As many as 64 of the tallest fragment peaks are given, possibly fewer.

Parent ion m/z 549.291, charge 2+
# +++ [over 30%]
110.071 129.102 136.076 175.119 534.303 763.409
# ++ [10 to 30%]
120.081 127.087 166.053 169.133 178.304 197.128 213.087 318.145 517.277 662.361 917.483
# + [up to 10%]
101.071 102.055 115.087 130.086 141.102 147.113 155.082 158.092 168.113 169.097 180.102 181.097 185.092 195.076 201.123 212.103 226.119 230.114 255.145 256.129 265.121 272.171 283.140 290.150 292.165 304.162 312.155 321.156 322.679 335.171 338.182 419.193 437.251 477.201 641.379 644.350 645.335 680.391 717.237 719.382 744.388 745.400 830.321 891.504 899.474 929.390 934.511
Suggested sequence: YK(carb)TQPVYR (0.85); (carb)-YKTQPVYR (0.05)
Modified residues: carbamylation on K2
Chemical formula: C50H76N14O14
Monoisotopic mass: 1096.5665 Da
Share of listed intensity explained: 57%
Bonds covered: 7 of 7
Protein match: SMB domain-containing protein (O3P69_007356, A0AAW0V3Y8)
Taxon: Scylla paramamosain
Neutral mass: 1096.567 Da
Order not fixed by the main ion series: none
Marked peaks for the leading candidate: y6 = 763.409, immonium Y = 136.076, y4 = 534.303, y1 = 175.119, y5 = 662.361, y4-NH3 = 517.277, y7-NH3 = 917.483, internal PV-CO = 169.133, b2-NH3 = 318.145, internal PV = 197.128, y2-NH3 = 321.156, internal TQ = 230.114, y2 = 338.182, y5-NH3 = 645.335, y1-NH3 = 158.092, internal QP = 226.119, immonium Q = 101.071, y6-H2O = 745.400, b2 = 335.171, b3-NH3 = 419.193, internal TQ-H2O = 212.103, y3 = 437.251, y7 = 934.511

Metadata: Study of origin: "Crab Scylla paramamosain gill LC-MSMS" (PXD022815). The sample analysed here came from Scylla paramamosain. The protein sample was treated with trypsin for digestion. For these measurements the instrument was Orbitrap Fusion Lumos and fragmentation was done by HCD.